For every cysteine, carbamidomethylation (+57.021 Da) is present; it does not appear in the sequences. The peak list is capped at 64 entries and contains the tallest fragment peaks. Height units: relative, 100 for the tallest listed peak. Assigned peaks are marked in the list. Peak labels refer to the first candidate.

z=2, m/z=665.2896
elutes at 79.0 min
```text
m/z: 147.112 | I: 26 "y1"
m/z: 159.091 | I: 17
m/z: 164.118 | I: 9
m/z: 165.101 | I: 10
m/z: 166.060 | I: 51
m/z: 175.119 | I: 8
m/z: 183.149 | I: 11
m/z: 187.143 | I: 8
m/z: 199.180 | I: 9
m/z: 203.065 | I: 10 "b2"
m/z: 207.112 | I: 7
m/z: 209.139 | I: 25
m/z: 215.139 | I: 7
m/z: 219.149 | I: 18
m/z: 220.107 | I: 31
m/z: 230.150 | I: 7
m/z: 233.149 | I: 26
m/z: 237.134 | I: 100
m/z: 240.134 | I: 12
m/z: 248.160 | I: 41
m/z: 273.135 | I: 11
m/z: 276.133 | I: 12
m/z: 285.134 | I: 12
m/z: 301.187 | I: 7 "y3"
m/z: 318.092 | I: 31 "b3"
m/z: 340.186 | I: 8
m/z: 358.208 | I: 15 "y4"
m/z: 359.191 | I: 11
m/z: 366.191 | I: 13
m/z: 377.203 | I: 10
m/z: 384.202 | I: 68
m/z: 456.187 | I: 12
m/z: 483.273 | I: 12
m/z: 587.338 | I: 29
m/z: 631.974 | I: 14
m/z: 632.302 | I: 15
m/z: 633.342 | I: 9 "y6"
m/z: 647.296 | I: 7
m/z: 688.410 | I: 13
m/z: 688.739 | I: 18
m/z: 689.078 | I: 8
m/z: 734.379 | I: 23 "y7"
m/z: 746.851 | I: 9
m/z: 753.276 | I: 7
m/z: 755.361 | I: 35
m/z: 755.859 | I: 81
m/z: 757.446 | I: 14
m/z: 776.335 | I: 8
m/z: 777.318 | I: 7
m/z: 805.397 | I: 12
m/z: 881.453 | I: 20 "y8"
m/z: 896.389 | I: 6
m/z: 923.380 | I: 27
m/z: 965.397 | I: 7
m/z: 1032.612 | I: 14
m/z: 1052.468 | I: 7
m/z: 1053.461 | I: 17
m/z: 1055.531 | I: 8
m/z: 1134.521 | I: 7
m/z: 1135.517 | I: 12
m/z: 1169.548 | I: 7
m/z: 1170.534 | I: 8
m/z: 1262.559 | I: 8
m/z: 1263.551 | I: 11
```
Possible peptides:
  SDDMFTFQGPGK (confidence 90%)
Mods: none; Formula: C58H84N14O20S; Precursor mass error: -4.6 ppm; Cleavages seen: 8 of 11

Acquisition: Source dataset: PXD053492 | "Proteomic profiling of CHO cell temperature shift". The sample under study is from Cricetulus griseus. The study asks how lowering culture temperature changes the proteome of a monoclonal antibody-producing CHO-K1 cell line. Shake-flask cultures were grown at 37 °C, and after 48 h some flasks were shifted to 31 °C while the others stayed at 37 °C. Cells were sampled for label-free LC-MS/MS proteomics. Conditions of this sample: strain: CHO-K1 (monoclonal antibody producing); material: cells; medium: SFM-II; treatment: temperature shift to 31 °C. The peptides come from proteins digested with trypsin. Which instrument and fragmentation? Orbitrap Eclipse and HCD.